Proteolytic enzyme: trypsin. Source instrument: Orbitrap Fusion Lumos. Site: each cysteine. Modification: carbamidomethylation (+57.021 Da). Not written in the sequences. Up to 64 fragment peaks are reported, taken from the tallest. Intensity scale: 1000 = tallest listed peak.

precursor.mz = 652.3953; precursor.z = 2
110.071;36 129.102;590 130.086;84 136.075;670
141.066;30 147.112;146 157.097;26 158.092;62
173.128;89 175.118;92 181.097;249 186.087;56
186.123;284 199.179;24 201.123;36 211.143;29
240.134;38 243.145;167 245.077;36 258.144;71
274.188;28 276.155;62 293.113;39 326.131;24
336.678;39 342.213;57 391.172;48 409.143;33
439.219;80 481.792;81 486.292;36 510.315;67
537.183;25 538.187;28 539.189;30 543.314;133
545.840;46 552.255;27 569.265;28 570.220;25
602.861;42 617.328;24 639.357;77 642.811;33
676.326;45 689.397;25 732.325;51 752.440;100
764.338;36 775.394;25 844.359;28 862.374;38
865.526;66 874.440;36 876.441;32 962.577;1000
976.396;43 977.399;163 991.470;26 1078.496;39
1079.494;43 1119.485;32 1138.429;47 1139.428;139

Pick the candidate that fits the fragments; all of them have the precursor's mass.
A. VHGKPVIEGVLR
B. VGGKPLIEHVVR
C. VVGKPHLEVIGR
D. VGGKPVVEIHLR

B
b and y ions that find a matching peak: 2 for A, 12 for B, 2 for C and 8 for D.

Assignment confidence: 99%
Peak annotations:
175.118 y1
274.188 y2
510.315 y4
639.357 y5
752.440 y6
865.526 y7
962.577 y8
481.792 y8++
545.840 y9++
602.861 y11++
157.097 b2
342.213 b4
158.092 y1-NH3
129.102 a2
186.123 a3
211.143 internal-PL
243.145 internal-GGK
689.397 internal-PLIEHV
110.071 immonium H
Further peaks fit a co-eluting peptide: AM[Oxidation]REM[Oxidation]ILSDTVEDREK/3 at m/z 652.31, with y1 147.112, y2 276.155, y5 676.326, b6 764.338, y6 775.394, y7 876.441, y8 991.470, y9 1078.496